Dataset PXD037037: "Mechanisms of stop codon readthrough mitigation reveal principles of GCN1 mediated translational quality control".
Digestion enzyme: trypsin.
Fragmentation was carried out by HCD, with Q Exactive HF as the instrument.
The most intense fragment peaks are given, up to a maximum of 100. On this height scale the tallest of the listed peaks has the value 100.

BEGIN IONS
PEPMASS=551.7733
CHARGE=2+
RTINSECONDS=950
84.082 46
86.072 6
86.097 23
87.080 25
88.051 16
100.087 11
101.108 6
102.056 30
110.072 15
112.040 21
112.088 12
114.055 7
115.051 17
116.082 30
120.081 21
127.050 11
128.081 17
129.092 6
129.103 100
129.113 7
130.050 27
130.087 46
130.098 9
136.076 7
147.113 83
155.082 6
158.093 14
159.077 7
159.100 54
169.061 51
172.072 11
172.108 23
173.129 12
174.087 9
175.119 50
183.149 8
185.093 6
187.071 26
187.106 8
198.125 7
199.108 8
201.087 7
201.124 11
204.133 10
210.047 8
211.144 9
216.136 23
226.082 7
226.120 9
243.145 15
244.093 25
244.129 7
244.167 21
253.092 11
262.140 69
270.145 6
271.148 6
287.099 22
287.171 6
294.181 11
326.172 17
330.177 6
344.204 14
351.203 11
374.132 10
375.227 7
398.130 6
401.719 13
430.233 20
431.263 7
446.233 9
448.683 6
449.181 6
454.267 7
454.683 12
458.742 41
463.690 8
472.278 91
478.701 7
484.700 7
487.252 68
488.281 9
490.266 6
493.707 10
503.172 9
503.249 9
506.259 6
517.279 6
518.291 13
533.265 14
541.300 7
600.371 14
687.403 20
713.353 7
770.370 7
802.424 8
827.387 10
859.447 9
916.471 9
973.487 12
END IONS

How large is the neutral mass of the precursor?
1101.532 Da, obtained as 2 × (m/z − 1.00728).

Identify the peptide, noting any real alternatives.
[Acetyl]-SGGGDSKPIDK (secure)

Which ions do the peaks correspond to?
147.113	y1
262.140	y2
375.227	y3
472.278	y4
600.371	y5
687.403	y6
344.204	y6 2+
802.424	y7
401.719	y7 2+
859.447	y8
430.233	y8 2+
916.471	y9
458.742	y9 2+
973.487	y10
487.252	y10 2+
130.050	b1
187.071	b2
244.093	b3
503.172	b6
129.103	y1-H2O
130.087	y1-NH3
244.129	y2-H2O
454.267	y4-H2O
169.061	b2-H2O
226.082	b3-H2O
398.130	b5-H2O
102.056	a1
159.077	a2
115.051	internal GG
172.072	internal GGG
183.149	internal PI-CO
198.125	internal SK-H2O
211.144	internal PI
216.136	internal SK
287.099	internal GGGD
326.172	internal PID
84.082	imm K-NH3
86.097	imm L/I
101.108	imm K